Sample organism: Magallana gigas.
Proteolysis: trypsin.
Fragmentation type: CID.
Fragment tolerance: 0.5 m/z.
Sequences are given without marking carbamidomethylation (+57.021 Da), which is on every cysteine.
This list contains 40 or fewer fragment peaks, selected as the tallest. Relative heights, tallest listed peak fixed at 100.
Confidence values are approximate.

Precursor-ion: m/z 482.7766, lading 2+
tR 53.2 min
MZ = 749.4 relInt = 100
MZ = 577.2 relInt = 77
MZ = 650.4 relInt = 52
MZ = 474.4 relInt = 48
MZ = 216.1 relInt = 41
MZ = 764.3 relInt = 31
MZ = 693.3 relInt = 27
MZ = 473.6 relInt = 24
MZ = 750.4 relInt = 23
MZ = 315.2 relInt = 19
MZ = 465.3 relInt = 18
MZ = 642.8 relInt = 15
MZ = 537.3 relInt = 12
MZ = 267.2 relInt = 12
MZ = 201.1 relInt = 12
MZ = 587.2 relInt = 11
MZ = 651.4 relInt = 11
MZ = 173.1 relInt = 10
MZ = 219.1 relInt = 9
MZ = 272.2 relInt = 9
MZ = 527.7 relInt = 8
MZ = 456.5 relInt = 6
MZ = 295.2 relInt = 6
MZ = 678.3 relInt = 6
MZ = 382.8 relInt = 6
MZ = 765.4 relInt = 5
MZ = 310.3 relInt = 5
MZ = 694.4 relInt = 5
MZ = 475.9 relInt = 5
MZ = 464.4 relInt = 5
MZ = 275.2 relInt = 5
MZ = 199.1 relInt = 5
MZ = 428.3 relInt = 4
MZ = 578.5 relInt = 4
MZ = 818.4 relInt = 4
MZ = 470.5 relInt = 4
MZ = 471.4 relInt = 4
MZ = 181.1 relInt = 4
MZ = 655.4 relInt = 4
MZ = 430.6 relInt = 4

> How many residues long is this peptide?
8 residues.

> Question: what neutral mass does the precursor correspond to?
Using (m/z − 1.00728) × 2, the mass is 963.539 Da.

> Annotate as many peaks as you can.
310.3 (y2 +YK), 537.3 (y4 +NL), 650.4 (y5 +I), 749.4 (y6 +V), 216.1 (b2 +SQ), 315.2 (b3 +V), 428.3 (b4 +I), 655.4 (b6 +NL), 818.4 (b7 +Y), 199.1 (b2-NH3), 473.6 (precursor-H2O++), 651.4 (y5 isotope), 750.4 (y6 isotope)

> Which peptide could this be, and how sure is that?
SQVINLYK [99%]

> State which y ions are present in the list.
y2, y4, y5 and y6.

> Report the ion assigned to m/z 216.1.
That's b2 at m/z 216.1, in other words the first 2 residues (SQ), charge 1+.

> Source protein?
LYR motif-containing protein 5A (CGI_10018561, K1QUB7), residues 8 to 15.

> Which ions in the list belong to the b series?
b2, b3, b4, b6 and b7.